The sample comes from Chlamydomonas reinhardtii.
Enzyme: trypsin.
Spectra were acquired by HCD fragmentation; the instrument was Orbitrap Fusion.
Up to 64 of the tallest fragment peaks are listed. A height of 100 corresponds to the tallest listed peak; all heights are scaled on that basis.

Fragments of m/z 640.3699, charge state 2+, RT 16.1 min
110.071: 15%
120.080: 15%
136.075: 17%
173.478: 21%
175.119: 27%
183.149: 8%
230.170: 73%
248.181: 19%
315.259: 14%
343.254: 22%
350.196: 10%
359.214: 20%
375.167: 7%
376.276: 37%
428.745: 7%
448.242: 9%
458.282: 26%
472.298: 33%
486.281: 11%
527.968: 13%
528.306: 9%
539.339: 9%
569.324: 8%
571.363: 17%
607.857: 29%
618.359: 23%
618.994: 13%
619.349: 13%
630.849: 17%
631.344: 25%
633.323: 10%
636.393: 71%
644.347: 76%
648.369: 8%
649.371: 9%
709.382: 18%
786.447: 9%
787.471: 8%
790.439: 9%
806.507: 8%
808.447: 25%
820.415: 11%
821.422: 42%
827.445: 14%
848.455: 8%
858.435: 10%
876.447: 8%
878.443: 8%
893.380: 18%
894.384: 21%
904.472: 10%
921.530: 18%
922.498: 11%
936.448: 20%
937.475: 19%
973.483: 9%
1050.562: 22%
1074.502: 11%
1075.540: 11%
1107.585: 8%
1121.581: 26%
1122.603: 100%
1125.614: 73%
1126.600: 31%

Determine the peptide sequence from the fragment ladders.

With a charge of 2+, the precursor at m/z 640.3699 amounts to 1278.725 Da as a neutral molecule.

In the y series, reading runs from the C-terminus and begins at water plus a proton (19.018):
y1 376.276: +357.258 = K(+229.16)
y2 539.339: +163.063 = Y
y3 636.393: +97.054 = P
y5 808.447: +172.054 = a gap that may be D + G (this step gives no order)
y6 937.475: +129.028 = E
Delta (MH+ - last y): 342.26 = L/I with the terminal +229.16

Reading the b ions from the N-terminus, with a proton (1.007) as the start:
b1 343.254: +342.247 = L/I with the terminal +229.16
b2 472.298: +129.044 = E
b4 644.347: +172.049 = a gap that may be D + G (this step gives no order)
b6 904.472: +260.125 = a gap that may be L/I + M(+15.99), or P + Y (this step gives no order)
The whole peptide (MH+ - H2O) lies 357.25 above the last b ion, matching K(+229.16)

Partial sequence: (tmt)-LE[172.049 Da]PYK(tmt). Any L could be I.

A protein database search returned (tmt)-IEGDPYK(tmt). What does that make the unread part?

- GD: calculated 172.048, observed 172.049
The peptide's calculated mass is 1278.723 Da.

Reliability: probable
Annotated peaks: immonium Y 136.075, tag ion 230.170, a1 315.259, b1 343.254, y1 376.276, b2 472.298, y2 539.339, y3 636.393, b4 644.347, y5-H2O 790.439, y5 808.447, b6 904.472, y6 937.475